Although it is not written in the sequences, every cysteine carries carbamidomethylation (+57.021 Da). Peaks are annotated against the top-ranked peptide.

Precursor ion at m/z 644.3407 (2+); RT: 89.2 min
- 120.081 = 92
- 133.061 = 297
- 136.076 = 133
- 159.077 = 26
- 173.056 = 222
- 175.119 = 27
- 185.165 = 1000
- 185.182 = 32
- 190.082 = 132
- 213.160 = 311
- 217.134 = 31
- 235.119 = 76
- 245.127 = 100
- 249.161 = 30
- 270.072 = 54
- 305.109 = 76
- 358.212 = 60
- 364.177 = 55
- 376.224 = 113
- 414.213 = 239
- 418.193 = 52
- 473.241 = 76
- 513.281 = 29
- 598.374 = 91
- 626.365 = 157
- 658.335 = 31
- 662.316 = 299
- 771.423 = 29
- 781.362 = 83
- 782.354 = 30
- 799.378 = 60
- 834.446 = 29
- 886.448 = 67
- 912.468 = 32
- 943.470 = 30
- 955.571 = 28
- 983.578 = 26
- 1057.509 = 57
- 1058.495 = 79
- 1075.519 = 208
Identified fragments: 133.06 = y1 +N; 190.08 = y2 +G; 305.11 = y3 +D; 418.19 = y4 +I; 662.32 = y6 +PF; 799.38 = y7 +H; 912.47 = y8 +I; 1075.52 = y9 +Y; 213.16 = b2 +LV; 376.22 = b3 +Y; 626.37 = b5 +IH; 983.58 = b8 +PFI; 173.06 = y2-17; 781.36 = y7-18; 782.35 = y7-17; 1057.51 = y9-18; 1058.50 = y9-17; 358.21 = b3-18; 185.17 = a2; 598.37 = a5; 955.57 = a8; 217.13 = internal PF-28; 235.12 = internal HP; 245.13 = internal PF; 414.21 = internal YIH; 473.24 = internal PFID; 513.28 = internal VYIH; 120.08 = Imm-F; 136.08 = Imm-Y
Possible sequences:
1) LVYIHPFIDGN - 99%
Formula: C62H90N14O16 | Calculated monoisotopic mass: 1286.6659 Da | Mass error: +0.7 ppm | Bond coverage: 8 of 10 | Order taken from the database: L1-V2, P6-F7

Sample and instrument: The sample was prepared from Homo sapiens. The peptide ions were fragmented by HCD.